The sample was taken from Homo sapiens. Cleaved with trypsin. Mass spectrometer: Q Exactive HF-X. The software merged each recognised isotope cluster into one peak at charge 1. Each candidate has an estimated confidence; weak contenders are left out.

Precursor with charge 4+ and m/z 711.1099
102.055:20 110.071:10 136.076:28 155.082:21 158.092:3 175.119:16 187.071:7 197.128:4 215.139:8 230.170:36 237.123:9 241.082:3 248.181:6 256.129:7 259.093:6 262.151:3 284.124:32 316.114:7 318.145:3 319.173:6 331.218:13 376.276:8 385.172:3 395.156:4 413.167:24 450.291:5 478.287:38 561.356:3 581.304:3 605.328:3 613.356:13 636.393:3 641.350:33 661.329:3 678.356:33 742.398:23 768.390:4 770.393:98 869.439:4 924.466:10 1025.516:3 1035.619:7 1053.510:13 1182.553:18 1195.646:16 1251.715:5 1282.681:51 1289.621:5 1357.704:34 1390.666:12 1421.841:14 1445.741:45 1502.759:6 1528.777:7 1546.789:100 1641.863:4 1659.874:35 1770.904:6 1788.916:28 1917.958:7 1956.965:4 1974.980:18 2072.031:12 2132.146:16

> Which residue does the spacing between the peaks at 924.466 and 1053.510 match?
Observed difference: 129.044. Matching residue: glutamate (E). Residue mass: 129.043.

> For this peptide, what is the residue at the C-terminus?
That is arginine (R).

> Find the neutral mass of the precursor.
2840.410 Da, which is the difference m/z − 1.00728 multiplied by 4.

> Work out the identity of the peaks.
1546.79 [y11], 770.39 [b4], 1282.68 [y9], 1445.74 [y10], 478.29 [b2], 230.17 [cleaved tag], 1659.87 [y12], 641.35 [b3], 678.36 [y6], 284.12 [int EPG], 136.08 [Y immonium], 1788.92 [y13], 413.17 [int EPGE], 742.40 [a4], 155.08 [int PG], 102.06 [E immonium], 1182.55 [b8], 1974.98 [y15], 175.12 [y1], 1195.65 [y8], 613.36 [a3], 1053.51 [b7], 331.22 [b1], 2072.03 [y16], 924.47 [b6], 215.14 [int IT], 187.07 [int GE], 316.11 [int GEE], 1528.78 [y11-18], 1035.62 [y7], 1917.96 [y14], 1770.90 [y13-18], 259.09 [int EE], 450.29 [a2], 768.39 [int YSC(cam)K(tmt)], 197.13 [int IT-18], 1956.97 [y15-18], 1641.86 [y12-18], 581.30 [y5], 158.09 [y1-17], 262.15 [y2], 605.33 [int SC(cam)K(tmt)], 241.08 [int EE-18], 661.33 [y6-17], 318.15 [int PGY], 1025.52 [a7]

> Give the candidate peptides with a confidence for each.
(tmt)-TFYEPGEEITYSC(cam)K(tmt)PGYVSR
How sure: firm, 99%